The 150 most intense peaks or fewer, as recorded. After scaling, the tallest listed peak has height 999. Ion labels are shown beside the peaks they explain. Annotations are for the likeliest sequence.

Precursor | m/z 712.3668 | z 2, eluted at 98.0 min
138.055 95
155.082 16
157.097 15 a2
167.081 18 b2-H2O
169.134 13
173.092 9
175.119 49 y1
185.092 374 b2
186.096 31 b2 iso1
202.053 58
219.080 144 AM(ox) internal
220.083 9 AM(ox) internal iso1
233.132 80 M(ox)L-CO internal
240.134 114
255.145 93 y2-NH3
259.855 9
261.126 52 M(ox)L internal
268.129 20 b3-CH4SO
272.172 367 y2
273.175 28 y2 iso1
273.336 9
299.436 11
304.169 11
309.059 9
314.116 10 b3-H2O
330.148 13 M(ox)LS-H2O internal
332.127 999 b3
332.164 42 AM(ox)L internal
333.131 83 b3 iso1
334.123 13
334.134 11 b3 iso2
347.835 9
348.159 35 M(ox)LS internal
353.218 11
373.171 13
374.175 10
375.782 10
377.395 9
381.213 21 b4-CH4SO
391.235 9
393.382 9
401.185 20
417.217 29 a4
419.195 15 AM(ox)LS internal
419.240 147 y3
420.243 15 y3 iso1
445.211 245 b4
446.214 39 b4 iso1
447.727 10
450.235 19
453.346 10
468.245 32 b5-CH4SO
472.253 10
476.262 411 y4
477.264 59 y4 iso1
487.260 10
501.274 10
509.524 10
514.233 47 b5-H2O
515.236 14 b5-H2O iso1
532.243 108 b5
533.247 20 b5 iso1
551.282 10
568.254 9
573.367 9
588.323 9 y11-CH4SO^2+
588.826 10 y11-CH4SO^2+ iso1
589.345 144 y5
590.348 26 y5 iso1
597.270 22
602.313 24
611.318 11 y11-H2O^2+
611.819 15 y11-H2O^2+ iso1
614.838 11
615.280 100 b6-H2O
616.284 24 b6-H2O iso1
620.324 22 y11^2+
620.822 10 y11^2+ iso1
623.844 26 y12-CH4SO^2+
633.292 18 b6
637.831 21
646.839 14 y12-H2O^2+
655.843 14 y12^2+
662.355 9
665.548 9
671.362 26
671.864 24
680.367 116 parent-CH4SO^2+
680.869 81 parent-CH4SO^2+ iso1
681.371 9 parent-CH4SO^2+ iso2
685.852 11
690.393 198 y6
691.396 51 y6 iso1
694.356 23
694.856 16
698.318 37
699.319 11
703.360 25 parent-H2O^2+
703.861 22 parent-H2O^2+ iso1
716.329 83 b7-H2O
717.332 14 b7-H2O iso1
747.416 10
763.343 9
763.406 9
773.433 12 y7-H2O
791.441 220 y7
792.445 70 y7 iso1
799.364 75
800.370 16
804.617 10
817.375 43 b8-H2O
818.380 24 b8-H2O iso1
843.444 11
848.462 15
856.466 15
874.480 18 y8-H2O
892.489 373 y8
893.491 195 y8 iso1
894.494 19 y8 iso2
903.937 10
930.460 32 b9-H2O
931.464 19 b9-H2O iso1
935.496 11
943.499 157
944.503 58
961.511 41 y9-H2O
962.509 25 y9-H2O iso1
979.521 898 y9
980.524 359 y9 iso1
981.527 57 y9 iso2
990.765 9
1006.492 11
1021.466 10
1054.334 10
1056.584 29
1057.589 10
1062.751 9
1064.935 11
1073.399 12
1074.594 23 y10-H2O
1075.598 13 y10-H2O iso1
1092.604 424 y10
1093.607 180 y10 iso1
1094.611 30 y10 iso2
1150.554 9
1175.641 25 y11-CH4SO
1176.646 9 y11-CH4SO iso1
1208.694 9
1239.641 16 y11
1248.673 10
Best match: (ac)-AAM(ox)LSTTTIGFPR
Probability: 99%
Calculated mass: 1422.7177 Da
Mass error: +0.9 ppm
Intensity explained: 85%
Cleavages seen: 12 of 12
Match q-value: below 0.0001
Protein match: 5-methyltetrahydropteroyltriglutamate--homocysteine S-methyltransferase (CHLRE_03g180750v5, A8JH37)
Taxon: Chlamydomonas reinhardtii
Order not shown by the fragments: none

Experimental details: The specimen is from Chlamydomonas reinhardtii. Sample details: material: soluble secretome of mating gametes; extract: SDS-PAGE gel slice, tryptic digest. Enzyme: trypsin. These spectra were measured on Orbitrap Fusion.